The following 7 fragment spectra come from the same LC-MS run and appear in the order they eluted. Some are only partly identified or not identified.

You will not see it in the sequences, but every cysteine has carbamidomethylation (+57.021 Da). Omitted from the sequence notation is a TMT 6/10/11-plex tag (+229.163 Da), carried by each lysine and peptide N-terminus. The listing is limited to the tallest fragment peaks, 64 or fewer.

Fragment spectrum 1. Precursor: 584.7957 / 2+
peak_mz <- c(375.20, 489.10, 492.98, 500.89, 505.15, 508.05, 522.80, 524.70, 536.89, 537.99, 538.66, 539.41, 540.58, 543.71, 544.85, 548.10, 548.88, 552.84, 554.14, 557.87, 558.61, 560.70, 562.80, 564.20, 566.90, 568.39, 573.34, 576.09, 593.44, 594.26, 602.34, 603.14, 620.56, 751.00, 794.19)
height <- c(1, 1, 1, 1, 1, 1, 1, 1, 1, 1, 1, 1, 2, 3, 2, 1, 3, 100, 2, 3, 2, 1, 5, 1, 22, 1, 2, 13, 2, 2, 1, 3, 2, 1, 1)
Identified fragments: nothing assigned
Leading candidate: no reliable match

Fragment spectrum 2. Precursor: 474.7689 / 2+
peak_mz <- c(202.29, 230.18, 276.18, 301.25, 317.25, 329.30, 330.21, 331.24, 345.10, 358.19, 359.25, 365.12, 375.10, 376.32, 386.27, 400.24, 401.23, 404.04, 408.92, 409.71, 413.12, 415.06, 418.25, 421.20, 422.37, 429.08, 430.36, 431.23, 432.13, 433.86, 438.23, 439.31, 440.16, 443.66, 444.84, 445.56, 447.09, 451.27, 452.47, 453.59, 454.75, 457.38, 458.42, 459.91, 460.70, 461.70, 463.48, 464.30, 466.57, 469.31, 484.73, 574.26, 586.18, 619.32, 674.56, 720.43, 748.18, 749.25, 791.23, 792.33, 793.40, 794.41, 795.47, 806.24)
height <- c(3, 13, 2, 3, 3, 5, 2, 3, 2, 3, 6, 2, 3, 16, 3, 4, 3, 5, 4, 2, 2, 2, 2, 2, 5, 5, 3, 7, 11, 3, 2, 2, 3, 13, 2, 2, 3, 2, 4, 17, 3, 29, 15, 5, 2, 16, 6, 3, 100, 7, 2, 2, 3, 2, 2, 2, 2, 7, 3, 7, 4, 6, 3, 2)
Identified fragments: [(276.18, "y_2"), (317.25, "a_1"), (345.10, "b_1"), (358.19, "y_3-NH3"), (375.10, "y_3"), (418.25, "a_2"), (432.13, "y_4"), (466.57, "p-NH3^2+"), (574.26, "b_4")]
Leading candidate: DTAGVTR
Confidence: toss-up

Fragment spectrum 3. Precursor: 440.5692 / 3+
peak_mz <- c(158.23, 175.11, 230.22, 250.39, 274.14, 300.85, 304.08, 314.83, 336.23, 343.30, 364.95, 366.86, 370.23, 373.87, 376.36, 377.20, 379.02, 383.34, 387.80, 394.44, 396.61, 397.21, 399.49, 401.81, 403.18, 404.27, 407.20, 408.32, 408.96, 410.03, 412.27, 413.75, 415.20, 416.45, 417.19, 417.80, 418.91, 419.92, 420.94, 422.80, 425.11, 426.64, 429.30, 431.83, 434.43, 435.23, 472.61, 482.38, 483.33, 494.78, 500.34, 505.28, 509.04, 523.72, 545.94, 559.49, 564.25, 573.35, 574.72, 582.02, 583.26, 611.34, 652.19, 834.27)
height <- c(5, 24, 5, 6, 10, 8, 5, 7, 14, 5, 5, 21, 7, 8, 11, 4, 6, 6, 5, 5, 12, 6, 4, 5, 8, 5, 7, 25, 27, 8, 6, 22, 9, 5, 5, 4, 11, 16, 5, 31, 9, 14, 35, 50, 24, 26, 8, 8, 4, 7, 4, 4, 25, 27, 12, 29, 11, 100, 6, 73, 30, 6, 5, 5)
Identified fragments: [(175.11, "y_1"), (304.08, "y_2"), (343.30, "b_1"), (417.19, "y_3-H2O"), (435.23, "y_3"), (482.38, "b_2-NH3"), (509.04, "b_6^2+"), (564.25, "y_4"), (573.35, "b_7^2+"), (611.34, "b_3-NH3")]
Leading candidate: LREQEMER
Confidence: very likely
Modifications: only the fixed ones

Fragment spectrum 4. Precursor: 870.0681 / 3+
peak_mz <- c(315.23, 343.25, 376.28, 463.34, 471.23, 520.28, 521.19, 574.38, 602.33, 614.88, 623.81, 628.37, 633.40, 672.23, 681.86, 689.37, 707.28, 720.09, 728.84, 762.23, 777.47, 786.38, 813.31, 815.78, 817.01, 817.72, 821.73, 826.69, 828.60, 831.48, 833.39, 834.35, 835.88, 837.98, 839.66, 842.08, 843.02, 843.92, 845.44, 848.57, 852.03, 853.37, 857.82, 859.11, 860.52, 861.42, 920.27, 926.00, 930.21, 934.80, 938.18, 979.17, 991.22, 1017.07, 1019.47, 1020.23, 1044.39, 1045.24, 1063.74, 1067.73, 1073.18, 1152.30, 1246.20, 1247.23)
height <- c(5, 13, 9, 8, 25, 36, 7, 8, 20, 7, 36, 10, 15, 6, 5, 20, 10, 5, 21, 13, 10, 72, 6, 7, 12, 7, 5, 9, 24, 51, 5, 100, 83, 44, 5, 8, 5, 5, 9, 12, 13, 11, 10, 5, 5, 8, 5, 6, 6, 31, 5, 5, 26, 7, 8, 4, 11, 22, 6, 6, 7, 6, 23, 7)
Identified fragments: nothing assigned
Leading candidate: unknown

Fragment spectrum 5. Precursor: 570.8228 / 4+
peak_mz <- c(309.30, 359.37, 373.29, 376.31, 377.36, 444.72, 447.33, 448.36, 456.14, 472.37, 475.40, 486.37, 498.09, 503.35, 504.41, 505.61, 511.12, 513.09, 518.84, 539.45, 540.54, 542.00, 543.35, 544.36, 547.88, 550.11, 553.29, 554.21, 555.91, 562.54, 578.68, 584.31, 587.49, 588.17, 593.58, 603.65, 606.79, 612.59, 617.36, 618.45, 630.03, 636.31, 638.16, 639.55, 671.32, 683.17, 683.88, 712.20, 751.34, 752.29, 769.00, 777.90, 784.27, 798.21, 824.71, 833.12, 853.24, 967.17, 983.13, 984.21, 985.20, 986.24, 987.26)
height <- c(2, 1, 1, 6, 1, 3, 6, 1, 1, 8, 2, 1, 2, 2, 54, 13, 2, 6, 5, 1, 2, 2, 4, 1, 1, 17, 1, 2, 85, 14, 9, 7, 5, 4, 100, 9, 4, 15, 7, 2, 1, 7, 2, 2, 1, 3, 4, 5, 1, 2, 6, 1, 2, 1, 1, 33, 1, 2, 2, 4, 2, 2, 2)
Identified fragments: nothing assigned
Leading candidate: no peptide assigned

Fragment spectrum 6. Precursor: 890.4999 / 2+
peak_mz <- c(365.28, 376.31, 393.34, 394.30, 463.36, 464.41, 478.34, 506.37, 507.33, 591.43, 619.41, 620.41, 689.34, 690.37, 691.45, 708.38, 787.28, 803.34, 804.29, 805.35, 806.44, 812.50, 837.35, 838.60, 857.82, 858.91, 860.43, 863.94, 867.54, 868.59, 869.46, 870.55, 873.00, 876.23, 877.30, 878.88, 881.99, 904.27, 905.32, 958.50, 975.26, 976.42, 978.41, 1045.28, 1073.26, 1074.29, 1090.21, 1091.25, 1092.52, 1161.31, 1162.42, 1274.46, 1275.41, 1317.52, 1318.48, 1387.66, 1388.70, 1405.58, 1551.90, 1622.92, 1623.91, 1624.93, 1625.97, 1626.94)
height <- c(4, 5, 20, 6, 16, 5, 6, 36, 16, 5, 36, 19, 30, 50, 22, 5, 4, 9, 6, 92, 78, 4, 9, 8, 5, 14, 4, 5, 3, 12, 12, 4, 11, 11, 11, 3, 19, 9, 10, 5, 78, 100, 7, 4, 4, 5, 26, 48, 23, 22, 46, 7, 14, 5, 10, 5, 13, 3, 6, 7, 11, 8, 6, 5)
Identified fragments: nothing assigned
Leading candidate: none found

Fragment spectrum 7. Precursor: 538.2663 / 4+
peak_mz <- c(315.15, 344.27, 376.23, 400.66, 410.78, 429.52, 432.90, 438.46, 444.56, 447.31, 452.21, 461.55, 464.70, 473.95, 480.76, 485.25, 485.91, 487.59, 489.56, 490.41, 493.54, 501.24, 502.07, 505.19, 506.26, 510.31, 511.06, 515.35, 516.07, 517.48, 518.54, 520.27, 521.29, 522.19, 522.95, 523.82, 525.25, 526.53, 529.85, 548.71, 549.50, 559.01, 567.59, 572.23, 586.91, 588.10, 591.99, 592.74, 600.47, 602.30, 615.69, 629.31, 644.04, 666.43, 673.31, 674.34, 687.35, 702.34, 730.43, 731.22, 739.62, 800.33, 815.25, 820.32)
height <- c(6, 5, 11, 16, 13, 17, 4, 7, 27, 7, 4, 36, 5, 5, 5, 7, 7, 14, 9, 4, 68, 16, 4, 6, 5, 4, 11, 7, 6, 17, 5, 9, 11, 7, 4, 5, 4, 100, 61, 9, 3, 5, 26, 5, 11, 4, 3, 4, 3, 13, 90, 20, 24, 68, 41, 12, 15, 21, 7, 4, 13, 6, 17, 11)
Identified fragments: nothing assigned
Leading candidate: unknown

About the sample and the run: Taxonomy: Homo sapiens. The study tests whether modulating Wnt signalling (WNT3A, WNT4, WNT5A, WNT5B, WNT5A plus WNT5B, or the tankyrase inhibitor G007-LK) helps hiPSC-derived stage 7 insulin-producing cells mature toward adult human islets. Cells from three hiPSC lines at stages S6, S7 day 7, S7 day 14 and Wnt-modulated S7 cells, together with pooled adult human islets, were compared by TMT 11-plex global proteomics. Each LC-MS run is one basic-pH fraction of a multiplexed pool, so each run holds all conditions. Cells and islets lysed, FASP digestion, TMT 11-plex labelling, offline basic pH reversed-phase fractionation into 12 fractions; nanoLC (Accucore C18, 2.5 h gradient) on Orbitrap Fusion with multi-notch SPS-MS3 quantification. Conditions of this sample: run type: fraction series; material: hiPSC-derived pancreatic endocrine cells and adult pancreatic islets (mixed in TMT pool); extract: basic pH reversed-phase peptide fraction. The proteins had been digested by trypsin. Data were collected with CID fragmentation on Orbitrap Fusion. The fragment scans are low resolution (about ±0.5 m/z).